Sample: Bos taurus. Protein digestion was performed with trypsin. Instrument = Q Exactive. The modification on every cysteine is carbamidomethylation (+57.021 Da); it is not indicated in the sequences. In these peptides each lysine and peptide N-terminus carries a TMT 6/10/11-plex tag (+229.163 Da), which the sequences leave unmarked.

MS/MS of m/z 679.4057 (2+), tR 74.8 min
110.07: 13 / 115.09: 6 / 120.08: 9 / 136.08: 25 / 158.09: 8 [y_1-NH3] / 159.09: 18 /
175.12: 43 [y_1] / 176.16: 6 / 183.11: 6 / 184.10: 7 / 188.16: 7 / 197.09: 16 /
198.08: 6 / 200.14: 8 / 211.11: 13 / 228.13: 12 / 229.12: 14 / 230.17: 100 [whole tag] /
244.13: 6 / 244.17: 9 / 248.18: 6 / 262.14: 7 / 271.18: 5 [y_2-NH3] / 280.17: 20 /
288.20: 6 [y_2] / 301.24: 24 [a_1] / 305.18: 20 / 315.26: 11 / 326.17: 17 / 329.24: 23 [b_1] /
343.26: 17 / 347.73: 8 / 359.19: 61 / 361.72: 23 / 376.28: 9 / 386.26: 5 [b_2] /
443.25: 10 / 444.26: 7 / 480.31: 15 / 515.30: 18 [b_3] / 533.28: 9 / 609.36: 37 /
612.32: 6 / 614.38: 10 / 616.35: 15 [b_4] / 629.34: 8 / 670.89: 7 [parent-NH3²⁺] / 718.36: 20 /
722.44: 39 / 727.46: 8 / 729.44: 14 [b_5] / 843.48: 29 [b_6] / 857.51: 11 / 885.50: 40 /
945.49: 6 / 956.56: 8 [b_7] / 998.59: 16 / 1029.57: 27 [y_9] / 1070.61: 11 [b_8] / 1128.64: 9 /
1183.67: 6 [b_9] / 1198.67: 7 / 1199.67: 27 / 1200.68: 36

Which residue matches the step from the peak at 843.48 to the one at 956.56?
The separation is 113.08, consistent with leucine or isoleucine (L/I) at residue mass 113.08.

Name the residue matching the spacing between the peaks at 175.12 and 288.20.
Here the gap is 113.08, a match for leucine or isoleucine (L/I) with its residue mass of 113.08.

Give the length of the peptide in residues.
Number of residues: 10.

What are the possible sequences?
VGETLNLNLR (99%)

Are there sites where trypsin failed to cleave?
Zero.

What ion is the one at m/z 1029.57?
At m/z 1029.57 the ion is y_9, which denotes the last 9 residues (GETLNLNLR), charge 1+.

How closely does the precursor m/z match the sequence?
Calculated m/z: 679.4037; error: +3.0 ppm.

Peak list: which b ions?
b1, b2, b3, b4, b5, b6, b7, b8 and b9.